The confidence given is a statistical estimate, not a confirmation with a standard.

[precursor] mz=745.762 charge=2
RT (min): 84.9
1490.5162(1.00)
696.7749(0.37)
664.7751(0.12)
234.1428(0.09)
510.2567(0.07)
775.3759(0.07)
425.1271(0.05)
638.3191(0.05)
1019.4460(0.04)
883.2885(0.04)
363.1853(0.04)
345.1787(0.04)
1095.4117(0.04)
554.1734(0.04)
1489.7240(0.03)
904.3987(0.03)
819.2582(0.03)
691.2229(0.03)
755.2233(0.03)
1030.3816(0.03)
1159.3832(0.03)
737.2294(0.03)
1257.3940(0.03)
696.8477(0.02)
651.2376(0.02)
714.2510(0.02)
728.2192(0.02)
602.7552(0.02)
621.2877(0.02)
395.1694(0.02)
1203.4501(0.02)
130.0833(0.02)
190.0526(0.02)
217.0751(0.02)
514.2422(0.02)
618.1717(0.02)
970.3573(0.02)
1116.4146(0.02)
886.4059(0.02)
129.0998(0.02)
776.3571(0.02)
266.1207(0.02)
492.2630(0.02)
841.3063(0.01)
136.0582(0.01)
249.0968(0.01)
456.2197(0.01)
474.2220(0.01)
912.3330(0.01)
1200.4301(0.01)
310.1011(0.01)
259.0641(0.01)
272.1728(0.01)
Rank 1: [+42.0106]-M[+15.9949]S[+79.9663]DDEHQFESK (high, 99%)
PTMs: acetylation on the N-terminus, oxidation on M1 and phosphorylation on S2
Calculated monoisotopic mass: 1489.5069 Da
Intensity explained: 71%
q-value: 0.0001
Measured neutral mass: 1489.509 Da
Order taken from the database: S2-D3, S10-K11
Annotation: 190.0526 b1; 234.1428 y2; 345.1787 y3-H2O; 363.1853 y3; 395.1694 int EHQ; 510.2567 y4; 618.1717 b5-H3PO4; 621.2877 y5-NH3; 638.3191 y5; 651.2376 y10 2+; 696.7749 p-H3PO4 2+; 755.2233 b6-H3PO4; 775.3759 y6; 883.2885 b7-H3PO4; 886.4059 y7-H2O; 904.3987 y7; 1019.4460 y8; 1159.3832 b9-H3PO4; 1257.3940 b9; 1490.5162 p

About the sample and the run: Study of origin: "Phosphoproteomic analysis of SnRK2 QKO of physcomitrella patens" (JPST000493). The digestion used trypsin. Analysis was carried out on TripleTOF 5600.